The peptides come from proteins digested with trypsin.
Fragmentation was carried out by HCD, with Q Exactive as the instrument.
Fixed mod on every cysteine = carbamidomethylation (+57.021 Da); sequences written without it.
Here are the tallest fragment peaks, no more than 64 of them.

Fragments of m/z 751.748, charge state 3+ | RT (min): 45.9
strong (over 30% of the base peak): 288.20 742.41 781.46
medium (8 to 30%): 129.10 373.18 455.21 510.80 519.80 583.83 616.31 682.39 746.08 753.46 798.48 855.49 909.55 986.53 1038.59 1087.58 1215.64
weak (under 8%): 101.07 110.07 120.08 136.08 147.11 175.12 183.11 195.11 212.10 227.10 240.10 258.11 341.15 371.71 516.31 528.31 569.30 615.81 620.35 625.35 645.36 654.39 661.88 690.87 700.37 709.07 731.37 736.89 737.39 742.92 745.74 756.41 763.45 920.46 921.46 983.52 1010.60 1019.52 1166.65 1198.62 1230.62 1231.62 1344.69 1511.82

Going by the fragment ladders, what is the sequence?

The precursor ion at m/z 751.748 carries charge 3+, so its neutral mass is 2252.222 Da.

From a start of water plus a proton (19.018), the y ions read from the C-terminal end:
y1 175.12: +156.10 = R
y2 288.20: +113.08 = L/I
y4 516.31: +228.11 = a gap (could be D + L/I, or E + V, or M + P, in either order)
y5 645.36: +129.05 = E
y6 742.41: +97.05 = P
y7 855.49: +113.08 = L/I
y8 986.53: +131.04 = M
y9 1087.58: +101.05 = T
y10 1215.64: +128.06 = Q
y11 1344.69: +129.05 = E
From: last y ion; to: whole peptide (MH+); difference: 908.54 = a gap, not read here

Stepping through the b ions from the N-terminus, beginning from a proton (1.007):
b 373.18: +372.17 = tentatively W + W
b 569.30: +196.12 = a gap (could be P + V, in either order)
b 682.39: +113.09 = L/I
b 781.46: +99.07 = V
b 909.55: +128.09 = K
b 1038.59: +129.04 = E
b 1166.65: +128.06 = Q
b 1511.82: +345.17 = a gap, not read here

What the steps support is <372.17><196.12>LVKEQTMLPE<228.11>LR; they leave the rest open. Any L could be I.

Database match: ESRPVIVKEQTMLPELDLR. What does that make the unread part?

- ESR: calculated 372.176, observed 372.17
- PV: calculated 196.121, observed 196.12
- LD: calculated 228.111, observed 228.11
Calculated mass 2252.220 Da; observed 2252.222 Da.

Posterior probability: 0.99
Fragment annotation: 101.07 is immonium Q, 175.12 is y1, 227.10 is internal PE, 240.10 is internal EQ-H2O, 258.11 is internal EQ, 288.20 is y2, 371.71 is y6(2+), 373.18 is b3, 455.21 is internal PELD, 510.80 is b9-H2O(2+), 516.31 is y4, 519.80 is b9(2+), 569.30 is b5, 583.83 is b10(2+), 625.35 is b11-H2O(2+), 645.36 is y5, 654.39 is a6, 682.39 is b6, 690.87 is b12-H2O(2+), 736.89 is y12(2+), 737.39 is y12(2+) M+1, 742.41 is y6, 745.74 is parent-H2O(3+), 746.08 is parent-NH3(3+), 753.46 is a7, 756.41 is b13(2+), 763.45 is b7-H2O, 781.46 is b7, 855.49 is y7, 909.55 is b8, 983.52 is b17(2+), 986.53 is y8, 1010.60 is a9, 1038.59 is b9, 1087.58 is y9, 1166.65 is b10, 1198.62 is y10-NH3, 1215.64 is y10, 1344.69 is y11, 1511.82 is b13